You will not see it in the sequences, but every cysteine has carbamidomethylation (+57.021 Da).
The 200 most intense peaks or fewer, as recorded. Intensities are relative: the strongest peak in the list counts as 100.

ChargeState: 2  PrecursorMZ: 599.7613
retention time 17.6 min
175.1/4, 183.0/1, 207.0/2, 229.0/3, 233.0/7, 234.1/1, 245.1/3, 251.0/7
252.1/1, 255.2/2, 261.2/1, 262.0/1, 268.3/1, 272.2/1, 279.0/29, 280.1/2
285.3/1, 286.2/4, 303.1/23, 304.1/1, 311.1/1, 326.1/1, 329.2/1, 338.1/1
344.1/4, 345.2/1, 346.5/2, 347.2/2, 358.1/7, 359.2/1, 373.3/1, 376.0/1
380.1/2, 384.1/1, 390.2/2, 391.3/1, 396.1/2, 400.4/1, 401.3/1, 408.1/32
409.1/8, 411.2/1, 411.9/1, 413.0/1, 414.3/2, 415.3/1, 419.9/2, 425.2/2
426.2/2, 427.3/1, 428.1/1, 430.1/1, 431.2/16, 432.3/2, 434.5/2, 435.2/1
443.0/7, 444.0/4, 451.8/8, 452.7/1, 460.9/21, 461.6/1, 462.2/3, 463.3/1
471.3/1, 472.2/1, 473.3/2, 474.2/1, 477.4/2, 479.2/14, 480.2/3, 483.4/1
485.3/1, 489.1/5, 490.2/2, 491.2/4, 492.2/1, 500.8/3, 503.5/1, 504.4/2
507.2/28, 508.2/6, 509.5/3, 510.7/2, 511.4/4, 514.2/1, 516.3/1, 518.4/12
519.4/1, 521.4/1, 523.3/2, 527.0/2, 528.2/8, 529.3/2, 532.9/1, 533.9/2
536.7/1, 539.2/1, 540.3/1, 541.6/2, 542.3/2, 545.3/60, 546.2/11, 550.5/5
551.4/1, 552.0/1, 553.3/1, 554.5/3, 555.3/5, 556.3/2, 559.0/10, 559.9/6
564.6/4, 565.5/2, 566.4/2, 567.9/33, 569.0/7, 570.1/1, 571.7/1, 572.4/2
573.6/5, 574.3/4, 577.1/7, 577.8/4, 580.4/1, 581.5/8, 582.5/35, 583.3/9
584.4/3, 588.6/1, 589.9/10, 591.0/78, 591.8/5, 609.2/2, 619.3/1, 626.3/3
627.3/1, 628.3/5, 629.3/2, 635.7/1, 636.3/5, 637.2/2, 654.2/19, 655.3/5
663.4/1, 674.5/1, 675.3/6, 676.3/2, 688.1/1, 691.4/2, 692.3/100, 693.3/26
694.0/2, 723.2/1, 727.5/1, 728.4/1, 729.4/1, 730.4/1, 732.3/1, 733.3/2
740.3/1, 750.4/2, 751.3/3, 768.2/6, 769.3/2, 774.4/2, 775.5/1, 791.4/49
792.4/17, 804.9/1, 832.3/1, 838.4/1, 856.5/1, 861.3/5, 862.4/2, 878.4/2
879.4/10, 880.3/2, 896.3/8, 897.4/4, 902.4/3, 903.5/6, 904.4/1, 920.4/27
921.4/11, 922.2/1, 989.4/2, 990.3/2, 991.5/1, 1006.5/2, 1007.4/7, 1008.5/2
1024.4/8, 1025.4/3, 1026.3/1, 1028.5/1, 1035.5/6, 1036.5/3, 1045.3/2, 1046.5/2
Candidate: YDEVM[+15.9949]NQQR
Assignment confidence: 99%
Molecular formula: C48H75N15O19S | Calculated mass: 1197.5084 Da | Bond coverage: 8 of 8 | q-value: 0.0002 | From protein: Protein translocase subunit SecA 1 (secA1, P9WGP5) | Position in protein: 644-652 | Protein's organism: Mycobacterium tuberculosis
Labelled peaks:
m/z 175.1: y1+
m/z 251.0: a2+
m/z 279.0: b2+
m/z 303.1: y2+
m/z 380.1: a3+
m/z 390.2: b3-H2O+
m/z 408.1: b3+
m/z 409.1: b3+ M+1
m/z 431.2: y3+
m/z 432.3: y3+ M+1
m/z 460.9: y7++
m/z 479.2: a4+
m/z 489.1: b4-H2O+
m/z 490.2: b4-H2O+ M+1
m/z 507.2: b4+
m/z 508.2: b4+ M+1
m/z 518.4: y8++
m/z 528.2: y4-NH3+
m/z 529.3: y4-NH3+ M+1
m/z 545.3: y4+
m/z 546.2: y4+ M+1
m/z 591.0: precursor-H2O++
m/z 654.2: b5+
m/z 655.3: b5+ M+1
m/z 675.3: y5-NH3+
m/z 676.3: y5-NH3+ M+1
m/z 692.3: y5+
m/z 693.3: y5+ M+1
m/z 751.3: b6-NH3+
m/z 791.4: y6+
m/z 792.4: y6+ M+1
m/z 879.4: b7-NH3+
m/z 880.3: b7-NH3+ M+1
m/z 896.3: b7+
m/z 897.4: b7+ M+1
m/z 902.4: y7-H2O+
m/z 920.4: y7+
m/z 921.4: y7+ M+1
m/z 1007.4: b8-NH3+
m/z 1008.5: b8-NH3+ M+1
m/z 1024.4: b8+
m/z 1025.4: b8+ M+1
m/z 1035.5: y8+
m/z 1036.5: y8+ M+1

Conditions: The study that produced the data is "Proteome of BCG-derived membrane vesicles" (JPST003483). The material is from Mycobacterium tuberculosis variant bovis BCG. The proteomes of membrane vesicles (extracellular vesicles) from Mycobacterium bovis BCG were compared between two culture conditions: static culture in Sauton's medium, used for vaccine production, and planktonic culture in Mueller-Hinton II broth. Two samples came from each condition. The sample: strain: BCG; material: membrane vesicles; extract: SDS-PAGE in-gel tryptic digest. The enzyme used for digestion was trypsin. Data acquired on LTQ Orbitrap Velos Pro. Fragments were measured at unit resolution, so match them within 0.5 m/z.